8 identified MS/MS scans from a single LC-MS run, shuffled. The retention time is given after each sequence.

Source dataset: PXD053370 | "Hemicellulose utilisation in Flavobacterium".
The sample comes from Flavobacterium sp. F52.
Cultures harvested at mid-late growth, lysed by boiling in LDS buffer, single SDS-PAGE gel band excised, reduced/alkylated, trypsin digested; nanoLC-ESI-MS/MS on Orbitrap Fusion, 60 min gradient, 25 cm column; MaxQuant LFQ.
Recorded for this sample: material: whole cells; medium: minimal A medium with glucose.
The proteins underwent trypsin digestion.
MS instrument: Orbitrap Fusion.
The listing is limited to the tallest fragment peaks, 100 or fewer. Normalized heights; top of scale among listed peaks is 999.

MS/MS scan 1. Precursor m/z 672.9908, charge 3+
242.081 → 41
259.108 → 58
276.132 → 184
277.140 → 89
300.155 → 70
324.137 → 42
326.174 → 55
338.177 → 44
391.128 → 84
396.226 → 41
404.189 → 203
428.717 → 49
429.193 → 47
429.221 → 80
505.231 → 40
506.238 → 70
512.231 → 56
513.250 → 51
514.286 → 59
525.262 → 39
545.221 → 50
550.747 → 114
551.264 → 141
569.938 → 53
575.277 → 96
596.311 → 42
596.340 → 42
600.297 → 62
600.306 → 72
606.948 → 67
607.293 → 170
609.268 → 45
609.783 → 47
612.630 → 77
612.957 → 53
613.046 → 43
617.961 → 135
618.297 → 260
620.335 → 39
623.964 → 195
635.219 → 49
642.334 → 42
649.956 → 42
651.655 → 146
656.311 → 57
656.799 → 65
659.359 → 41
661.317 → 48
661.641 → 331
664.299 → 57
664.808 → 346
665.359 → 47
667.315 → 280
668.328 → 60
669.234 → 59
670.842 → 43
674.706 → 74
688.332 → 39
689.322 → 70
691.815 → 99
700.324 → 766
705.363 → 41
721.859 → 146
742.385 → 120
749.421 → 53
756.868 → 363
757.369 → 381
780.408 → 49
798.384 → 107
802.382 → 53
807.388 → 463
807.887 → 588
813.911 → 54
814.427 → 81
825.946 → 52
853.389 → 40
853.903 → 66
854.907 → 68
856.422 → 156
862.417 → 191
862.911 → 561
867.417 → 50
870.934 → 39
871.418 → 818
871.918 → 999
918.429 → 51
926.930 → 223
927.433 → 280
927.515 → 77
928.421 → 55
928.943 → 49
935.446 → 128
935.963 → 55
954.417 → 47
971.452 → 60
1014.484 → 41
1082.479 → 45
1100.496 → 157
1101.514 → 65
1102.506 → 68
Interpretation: M[+15.9949]ENLALIDSFSEFKDNK
Confidence in the match: 99%
Peaks accounted for:
m/z 326.17: y5^2
m/z 391.13: b3
m/z 551.26: y9^2
m/z 651.66: p-64^3
m/z 656.31: y11-18^2
m/z 656.80: y11-17^2
m/z 667.32: p-17^3
m/z 688.33: b6
m/z 721.86: y12^2
m/z 757.37: y13^2
m/z 813.91: y14^2
m/z 862.42: y15-17^2
m/z 867.42: y7
m/z 870.93: y15^2
m/z 926.93: b16-18^2
m/z 927.43: b16-18^2 M+1
m/z 1014.48: y8
m/z 1101.51: y9
RT (min): 39.6

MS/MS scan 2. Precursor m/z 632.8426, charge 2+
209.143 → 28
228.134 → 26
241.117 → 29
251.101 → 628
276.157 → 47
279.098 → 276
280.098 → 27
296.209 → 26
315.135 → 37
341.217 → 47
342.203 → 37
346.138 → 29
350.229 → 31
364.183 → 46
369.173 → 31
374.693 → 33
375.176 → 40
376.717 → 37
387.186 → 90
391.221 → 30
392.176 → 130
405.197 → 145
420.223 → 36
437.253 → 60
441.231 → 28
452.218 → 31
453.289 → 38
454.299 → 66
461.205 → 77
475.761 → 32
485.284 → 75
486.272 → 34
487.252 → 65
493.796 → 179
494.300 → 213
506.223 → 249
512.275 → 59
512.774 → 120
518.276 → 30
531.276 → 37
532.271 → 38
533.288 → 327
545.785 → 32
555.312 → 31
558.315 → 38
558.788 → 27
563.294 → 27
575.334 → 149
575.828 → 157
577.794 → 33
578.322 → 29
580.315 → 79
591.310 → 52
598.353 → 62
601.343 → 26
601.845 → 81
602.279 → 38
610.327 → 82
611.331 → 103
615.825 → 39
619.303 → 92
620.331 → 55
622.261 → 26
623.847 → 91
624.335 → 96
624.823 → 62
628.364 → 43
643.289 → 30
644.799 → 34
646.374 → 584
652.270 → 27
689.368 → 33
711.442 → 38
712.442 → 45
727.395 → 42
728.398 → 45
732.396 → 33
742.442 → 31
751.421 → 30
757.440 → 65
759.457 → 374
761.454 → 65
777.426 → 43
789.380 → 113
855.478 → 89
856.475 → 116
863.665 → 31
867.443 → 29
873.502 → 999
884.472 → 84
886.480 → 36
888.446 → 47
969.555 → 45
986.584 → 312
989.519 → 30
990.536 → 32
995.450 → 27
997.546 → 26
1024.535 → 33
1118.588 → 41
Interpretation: DYLNILKEEK
Confidence in the match: 99%
Peaks accounted for:
m/z 228.13: int(LN)
m/z 251.10: a2
m/z 276.16: y2
m/z 279.10: b2
m/z 341.22: int(LNI)
m/z 364.18: a3
m/z 387.19: y3-18
m/z 392.18: b3
m/z 405.20: y3
m/z 437.25: y7^2
m/z 454.30: int(LNIL)
m/z 485.28: y8-17^2
m/z 486.27: b8-18^2
m/z 493.80: y8^2
m/z 494.30: y8^2 M+1
m/z 506.22: b4
m/z 533.29: y4
m/z 575.33: y9^2
m/z 591.31: a5
m/z 602.28: b5-17
m/z 619.30: b5
m/z 623.85: p-18^2
m/z 624.34: p-17^2
m/z 628.36: y5-18
m/z 646.37: y5
m/z 732.40: b6
m/z 742.44: y6-17
m/z 759.46: y6
m/z 855.48: y7-18
m/z 856.48: y7-17
m/z 873.50: y7
m/z 969.56: y8-17
m/z 986.58: y8
m/z 989.52: b8
m/z 1118.59: b9
RT (min): 29.5

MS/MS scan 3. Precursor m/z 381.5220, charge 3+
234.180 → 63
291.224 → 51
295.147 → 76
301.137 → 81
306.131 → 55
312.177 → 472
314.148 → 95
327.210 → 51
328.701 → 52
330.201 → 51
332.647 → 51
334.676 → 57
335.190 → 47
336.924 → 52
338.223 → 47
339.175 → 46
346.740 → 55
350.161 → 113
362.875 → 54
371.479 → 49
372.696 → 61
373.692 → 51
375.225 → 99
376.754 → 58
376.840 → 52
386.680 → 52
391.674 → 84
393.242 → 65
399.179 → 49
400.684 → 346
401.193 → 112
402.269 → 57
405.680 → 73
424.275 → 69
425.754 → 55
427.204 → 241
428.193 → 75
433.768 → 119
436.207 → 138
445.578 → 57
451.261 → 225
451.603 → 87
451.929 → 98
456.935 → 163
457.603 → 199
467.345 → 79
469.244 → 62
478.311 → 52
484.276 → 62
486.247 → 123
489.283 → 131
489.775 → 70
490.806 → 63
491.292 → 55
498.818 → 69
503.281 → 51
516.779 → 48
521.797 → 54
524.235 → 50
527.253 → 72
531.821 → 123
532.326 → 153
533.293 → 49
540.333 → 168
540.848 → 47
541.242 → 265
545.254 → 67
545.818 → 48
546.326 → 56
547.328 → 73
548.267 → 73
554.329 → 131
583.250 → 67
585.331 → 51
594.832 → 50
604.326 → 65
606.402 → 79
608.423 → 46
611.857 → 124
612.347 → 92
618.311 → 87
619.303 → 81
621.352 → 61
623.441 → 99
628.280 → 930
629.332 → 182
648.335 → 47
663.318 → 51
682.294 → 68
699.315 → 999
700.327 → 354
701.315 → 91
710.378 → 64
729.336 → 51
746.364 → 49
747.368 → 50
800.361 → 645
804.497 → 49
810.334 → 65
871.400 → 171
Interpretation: ASIATASNDHR
Confidence in the match: 99%
Peaks accounted for:
m/z 295.15: y2-17
m/z 306.13: y5-17^2
m/z 312.18: y2
m/z 350.16: y6^2
m/z 400.68: y7^2
m/z 427.20: y3
m/z 436.21: y8^2
m/z 527.25: y10-18^2
m/z 541.24: y4
m/z 628.28: y5
m/z 682.29: y6-17
m/z 699.32: y6
m/z 800.36: y7
m/z 871.40: y8
RT (min): 10.6

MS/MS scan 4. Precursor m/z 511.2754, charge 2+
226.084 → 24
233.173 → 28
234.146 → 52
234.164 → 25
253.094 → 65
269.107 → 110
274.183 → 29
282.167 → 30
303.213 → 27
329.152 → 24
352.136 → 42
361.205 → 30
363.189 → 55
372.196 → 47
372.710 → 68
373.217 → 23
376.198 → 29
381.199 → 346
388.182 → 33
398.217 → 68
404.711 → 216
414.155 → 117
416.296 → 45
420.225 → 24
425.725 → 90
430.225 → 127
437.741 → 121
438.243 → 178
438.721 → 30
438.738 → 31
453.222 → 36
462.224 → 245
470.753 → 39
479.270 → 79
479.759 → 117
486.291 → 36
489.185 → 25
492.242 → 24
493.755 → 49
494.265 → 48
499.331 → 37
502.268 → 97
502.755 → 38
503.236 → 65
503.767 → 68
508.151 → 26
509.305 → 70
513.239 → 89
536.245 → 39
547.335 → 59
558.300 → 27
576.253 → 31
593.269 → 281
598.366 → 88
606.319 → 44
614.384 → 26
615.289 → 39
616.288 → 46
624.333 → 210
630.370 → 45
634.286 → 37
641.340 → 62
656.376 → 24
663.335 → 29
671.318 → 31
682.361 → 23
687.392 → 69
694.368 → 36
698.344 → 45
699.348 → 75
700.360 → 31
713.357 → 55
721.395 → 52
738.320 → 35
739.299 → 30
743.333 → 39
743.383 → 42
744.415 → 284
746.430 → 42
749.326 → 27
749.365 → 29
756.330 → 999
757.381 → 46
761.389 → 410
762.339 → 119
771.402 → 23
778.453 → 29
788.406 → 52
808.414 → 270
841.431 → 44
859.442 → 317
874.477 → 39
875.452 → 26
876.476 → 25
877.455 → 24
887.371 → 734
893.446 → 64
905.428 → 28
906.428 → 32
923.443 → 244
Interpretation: FLHDKFSK
Confidence in the match: 99%
Peaks accounted for:
m/z 234.15: y2
m/z 372.20: y6-18^2
m/z 381.20: y6^2
m/z 398.22: b3
m/z 437.74: y7^2
m/z 502.27: p-18^2
m/z 502.76: p-17^2
m/z 509.31: y4
m/z 513.24: b4
m/z 606.32: y5-18
m/z 624.33: y5
m/z 641.34: b5
m/z 743.38: y6-18
m/z 761.39: y6
m/z 788.41: b6
m/z 874.48: y7
m/z 875.45: b7
Likely co-fragmented peptide: VDGGM[+15.9949]MLKR (2+, m/z 511.76): y2 303.21, y3 416.30, y4 547.34, y5 694.37, y7 808.41, y8 923.44
RT (min): 13.8

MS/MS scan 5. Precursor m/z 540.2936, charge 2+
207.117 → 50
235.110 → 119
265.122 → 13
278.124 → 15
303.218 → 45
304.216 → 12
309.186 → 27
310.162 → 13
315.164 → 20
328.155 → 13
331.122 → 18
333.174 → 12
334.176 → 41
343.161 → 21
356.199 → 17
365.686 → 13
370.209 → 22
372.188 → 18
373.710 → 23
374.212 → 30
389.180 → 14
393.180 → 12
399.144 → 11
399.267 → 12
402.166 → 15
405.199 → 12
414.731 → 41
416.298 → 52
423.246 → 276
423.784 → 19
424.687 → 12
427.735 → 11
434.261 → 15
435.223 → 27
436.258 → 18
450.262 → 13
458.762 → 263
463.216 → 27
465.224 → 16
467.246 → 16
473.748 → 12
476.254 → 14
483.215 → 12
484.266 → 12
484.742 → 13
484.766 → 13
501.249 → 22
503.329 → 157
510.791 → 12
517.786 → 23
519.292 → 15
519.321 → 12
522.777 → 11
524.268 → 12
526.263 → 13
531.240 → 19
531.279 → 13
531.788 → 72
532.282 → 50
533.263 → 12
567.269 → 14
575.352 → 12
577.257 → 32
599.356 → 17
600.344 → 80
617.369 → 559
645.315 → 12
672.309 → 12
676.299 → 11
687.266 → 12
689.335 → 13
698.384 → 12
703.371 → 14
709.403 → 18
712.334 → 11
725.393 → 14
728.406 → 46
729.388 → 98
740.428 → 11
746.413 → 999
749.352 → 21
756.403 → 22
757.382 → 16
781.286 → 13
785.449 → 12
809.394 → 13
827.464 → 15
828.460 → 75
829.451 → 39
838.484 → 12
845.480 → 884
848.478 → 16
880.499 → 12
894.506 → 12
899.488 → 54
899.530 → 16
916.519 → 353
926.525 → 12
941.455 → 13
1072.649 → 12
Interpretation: YAVENSLKR
Confidence in the match: 99%
Peaks accounted for:
m/z 235.11: b2
m/z 309.19: y5^2
m/z 315.16: int(NSL)
m/z 331.12: int(ENS)
m/z 334.18: b3
m/z 343.16: int(VEN)
m/z 373.71: y6^2
m/z 399.27: y3-17
m/z 414.73: y7-17^2
m/z 416.30: y3
m/z 423.25: y7^2
m/z 435.22: a4
m/z 458.76: y8^2
m/z 463.22: b4
m/z 503.33: y4
m/z 577.26: b5
m/z 599.36: y5-18
m/z 600.34: y5-17
m/z 617.37: y5
m/z 728.41: y6-18
m/z 729.39: y6-17
m/z 746.41: y6
m/z 827.46: y7-18
m/z 828.46: y7-17
m/z 845.48: y7
m/z 899.49: y8-17
m/z 916.52: y8
RT (min): 14.8

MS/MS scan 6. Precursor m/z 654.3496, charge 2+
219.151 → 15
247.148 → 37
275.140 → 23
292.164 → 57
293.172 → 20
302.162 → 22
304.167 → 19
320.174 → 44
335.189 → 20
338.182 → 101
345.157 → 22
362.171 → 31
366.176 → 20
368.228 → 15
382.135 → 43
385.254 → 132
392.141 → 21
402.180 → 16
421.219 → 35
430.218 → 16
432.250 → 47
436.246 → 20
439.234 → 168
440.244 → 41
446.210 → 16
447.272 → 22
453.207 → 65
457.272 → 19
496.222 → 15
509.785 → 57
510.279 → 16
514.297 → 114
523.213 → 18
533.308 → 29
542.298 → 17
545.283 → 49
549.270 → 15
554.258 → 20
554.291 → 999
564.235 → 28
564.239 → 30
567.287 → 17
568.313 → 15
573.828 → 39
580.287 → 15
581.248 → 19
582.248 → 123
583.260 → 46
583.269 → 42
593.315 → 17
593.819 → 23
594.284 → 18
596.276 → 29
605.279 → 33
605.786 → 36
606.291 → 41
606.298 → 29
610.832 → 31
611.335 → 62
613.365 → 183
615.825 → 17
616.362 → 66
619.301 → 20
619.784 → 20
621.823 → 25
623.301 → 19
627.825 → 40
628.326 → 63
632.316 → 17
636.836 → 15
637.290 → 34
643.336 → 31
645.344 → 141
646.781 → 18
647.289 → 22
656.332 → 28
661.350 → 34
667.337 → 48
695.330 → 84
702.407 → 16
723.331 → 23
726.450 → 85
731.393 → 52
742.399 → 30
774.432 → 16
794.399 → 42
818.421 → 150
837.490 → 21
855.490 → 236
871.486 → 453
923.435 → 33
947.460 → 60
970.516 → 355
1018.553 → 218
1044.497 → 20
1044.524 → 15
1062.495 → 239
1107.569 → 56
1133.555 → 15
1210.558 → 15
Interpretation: SLHDEIVEPLR
Confidence in the match: 99%
Peaks accounted for:
m/z 320.17: b3-18
m/z 338.18: b3
m/z 366.18: int(LHD)
m/z 368.23: y3-17
m/z 382.14: int(HDE)
m/z 385.25: y3
m/z 453.21: b4
m/z 514.30: y4
m/z 545.28: y9-18^2
m/z 554.26: a5
m/z 554.29: y9^2
m/z 564.24: b5-18
m/z 567.29: b10^2
m/z 582.25: b5
m/z 610.83: y10^2
m/z 613.37: y5
m/z 645.34: p-18^2
m/z 667.34: a6
m/z 695.33: b6
m/z 726.45: y6
m/z 794.40: b7
m/z 855.49: y7
m/z 923.44: b8
m/z 970.52: y8
m/z 1107.57: y9
RT (min): 25.6

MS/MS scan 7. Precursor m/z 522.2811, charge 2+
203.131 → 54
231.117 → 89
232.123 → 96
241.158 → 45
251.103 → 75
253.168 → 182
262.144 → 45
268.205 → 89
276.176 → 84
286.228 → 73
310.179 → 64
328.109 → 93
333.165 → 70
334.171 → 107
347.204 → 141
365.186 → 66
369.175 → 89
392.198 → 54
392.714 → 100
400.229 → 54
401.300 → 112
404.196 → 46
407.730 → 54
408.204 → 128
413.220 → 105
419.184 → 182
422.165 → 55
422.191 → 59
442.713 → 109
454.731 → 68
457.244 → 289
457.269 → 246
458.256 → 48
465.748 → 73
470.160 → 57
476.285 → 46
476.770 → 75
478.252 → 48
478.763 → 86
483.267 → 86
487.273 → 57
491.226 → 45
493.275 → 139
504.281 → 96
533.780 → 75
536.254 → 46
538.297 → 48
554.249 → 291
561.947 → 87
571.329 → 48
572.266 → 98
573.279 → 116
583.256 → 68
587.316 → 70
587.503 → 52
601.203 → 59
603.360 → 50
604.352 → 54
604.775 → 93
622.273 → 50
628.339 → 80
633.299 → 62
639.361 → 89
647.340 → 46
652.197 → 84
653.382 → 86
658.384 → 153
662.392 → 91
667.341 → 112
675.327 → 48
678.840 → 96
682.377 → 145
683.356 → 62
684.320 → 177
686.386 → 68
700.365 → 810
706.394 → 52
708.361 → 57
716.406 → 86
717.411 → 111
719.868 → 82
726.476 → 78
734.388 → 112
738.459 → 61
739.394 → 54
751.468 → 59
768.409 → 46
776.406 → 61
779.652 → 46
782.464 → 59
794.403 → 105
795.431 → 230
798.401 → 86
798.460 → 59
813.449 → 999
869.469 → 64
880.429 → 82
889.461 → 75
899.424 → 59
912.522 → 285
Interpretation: MVLKDFYK
Confidence in the match: 99%
Peaks accounted for:
m/z 231.12: b2
m/z 310.18: y2
m/z 457.24: y3
m/z 504.28: int(LKDF)
m/z 572.27: y4
m/z 587.32: b5
m/z 700.37: y5
m/z 706.39: a6
m/z 734.39: b6
m/z 795.43: y6-18
m/z 813.45: y6
m/z 880.43: b7-17
m/z 912.52: y7
RT (min): 26.2

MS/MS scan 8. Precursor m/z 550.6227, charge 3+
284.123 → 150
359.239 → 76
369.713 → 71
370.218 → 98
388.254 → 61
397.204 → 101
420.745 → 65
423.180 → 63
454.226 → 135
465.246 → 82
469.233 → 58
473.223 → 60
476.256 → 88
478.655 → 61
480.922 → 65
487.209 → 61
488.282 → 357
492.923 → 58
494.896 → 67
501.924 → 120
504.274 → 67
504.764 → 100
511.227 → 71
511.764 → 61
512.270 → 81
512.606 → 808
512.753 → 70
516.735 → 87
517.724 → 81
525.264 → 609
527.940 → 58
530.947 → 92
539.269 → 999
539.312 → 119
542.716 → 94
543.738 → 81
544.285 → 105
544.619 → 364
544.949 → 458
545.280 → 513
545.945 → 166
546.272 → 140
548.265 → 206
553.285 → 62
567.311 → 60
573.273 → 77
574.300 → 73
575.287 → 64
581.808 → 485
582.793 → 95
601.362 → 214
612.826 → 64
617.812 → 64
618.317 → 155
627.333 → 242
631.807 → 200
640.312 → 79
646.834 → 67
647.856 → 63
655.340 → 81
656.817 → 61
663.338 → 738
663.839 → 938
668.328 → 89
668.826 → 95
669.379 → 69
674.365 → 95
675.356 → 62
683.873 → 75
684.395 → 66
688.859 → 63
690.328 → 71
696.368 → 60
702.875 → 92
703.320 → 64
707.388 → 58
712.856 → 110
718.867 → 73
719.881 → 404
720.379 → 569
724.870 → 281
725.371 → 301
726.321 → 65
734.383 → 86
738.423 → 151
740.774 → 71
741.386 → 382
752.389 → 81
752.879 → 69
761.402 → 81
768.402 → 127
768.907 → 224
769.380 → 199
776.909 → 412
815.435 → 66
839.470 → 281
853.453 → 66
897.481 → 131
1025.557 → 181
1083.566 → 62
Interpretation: NPLYHWTHLELAR
Confidence in the match: 99%
Peaks accounted for:
m/z 359.24: y3
m/z 369.71: y6^2
m/z 487.21: int(YHW)
m/z 488.28: y4
m/z 504.27: y8-18^2
m/z 504.76: y8-17^2
m/z 512.61: y12^3
m/z 516.74: b8-17^2
m/z 544.62: p-18^3
m/z 544.95: p-17^3
m/z 545.28: p-17^3 M+1
m/z 573.27: b9-17^2
m/z 581.81: y9^2
m/z 601.36: y5
m/z 663.34: y10^2
m/z 663.84: y10^2 M+1
m/z 719.88: y11^2
m/z 720.38: y11^2 M+1
m/z 738.42: y6
m/z 768.40: y12^2
m/z 768.91: y12^2 M+1
m/z 839.47: y7
m/z 1025.56: y8
RT (min): 32.7